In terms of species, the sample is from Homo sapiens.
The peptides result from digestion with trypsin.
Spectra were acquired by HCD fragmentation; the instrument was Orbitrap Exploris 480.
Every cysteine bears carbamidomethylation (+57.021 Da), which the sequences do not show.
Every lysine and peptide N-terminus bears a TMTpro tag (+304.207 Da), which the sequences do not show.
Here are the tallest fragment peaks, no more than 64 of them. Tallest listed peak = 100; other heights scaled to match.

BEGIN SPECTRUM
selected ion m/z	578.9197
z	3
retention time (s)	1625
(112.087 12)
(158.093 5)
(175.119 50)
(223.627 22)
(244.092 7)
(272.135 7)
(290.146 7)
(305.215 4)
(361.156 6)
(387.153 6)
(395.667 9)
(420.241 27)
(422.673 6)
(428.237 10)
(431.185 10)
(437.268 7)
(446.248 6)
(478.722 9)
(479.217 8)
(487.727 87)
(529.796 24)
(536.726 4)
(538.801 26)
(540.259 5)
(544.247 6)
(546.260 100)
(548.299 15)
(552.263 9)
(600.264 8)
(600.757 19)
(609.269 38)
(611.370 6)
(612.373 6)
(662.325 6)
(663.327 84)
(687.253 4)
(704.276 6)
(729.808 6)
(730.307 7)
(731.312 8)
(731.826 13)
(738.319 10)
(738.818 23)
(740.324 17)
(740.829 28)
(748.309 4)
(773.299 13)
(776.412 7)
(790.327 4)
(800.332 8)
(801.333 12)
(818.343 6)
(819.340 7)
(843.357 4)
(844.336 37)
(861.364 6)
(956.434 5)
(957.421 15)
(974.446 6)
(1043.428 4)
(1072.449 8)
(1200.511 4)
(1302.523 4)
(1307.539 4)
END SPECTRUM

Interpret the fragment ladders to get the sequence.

Neutral mass 1733.737 Da (precursor m/z 578.9197, 3+).

With water plus a proton (19.018) as the starting point, the y ladder from the C-terminus reads:
y1 175.119: +156.101 = R
y2 290.146: +115.027 = D
y3 446.248: +156.102 = R
How far from the last y ion to MH+? 1288.50 = a gap (residues unknown)

b series, N-terminal end first, starting from the mass of a proton (1.007):
b1 420.241: +419.234 = D with the terminal +304.21
b2 548.299: +128.058 = Q
b3 663.327: +115.028 = D
b4 776.412: +113.085 = L/I

Between the cleavages of b 776.412 and y 446.248, by the precursor mass: 513.09 = a gap (residues unknown)

Putting the steps together: DQDL[513.09]RDR. This is not a full sequence. L = Leu or Ile.

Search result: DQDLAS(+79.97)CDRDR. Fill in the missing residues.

The gap of 513.09 is AS(+79.97)C(+57.02)D, calculated 513.093.
Whole peptide: calculated 1733.736 Da, measured 1733.737.

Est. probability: 99%
Peak labels:
175.119: y1
290.146: y2
446.248: y3
223.627: y3++
361.156: y5++
420.241: b1
548.299: b2
663.327: b3
776.412: b4
158.093: y1-NH3
272.135: y2-H2O
428.237: y3-H2O
544.247: y4-NH3
704.276: y5-NH3
790.327: y6-H3PO4
395.667: y6-H3PO4++
861.364: y7-H3PO4
431.185: y7-H3PO4++
974.446: y8-H3PO4
487.727: y8-H3PO4++
609.269: y10-H3PO4++
731.826: b10-H3PO4++
546.260: prec-H3PO4+++
244.092: QD internal
112.087: immonium R-NH3
305.215: tag ion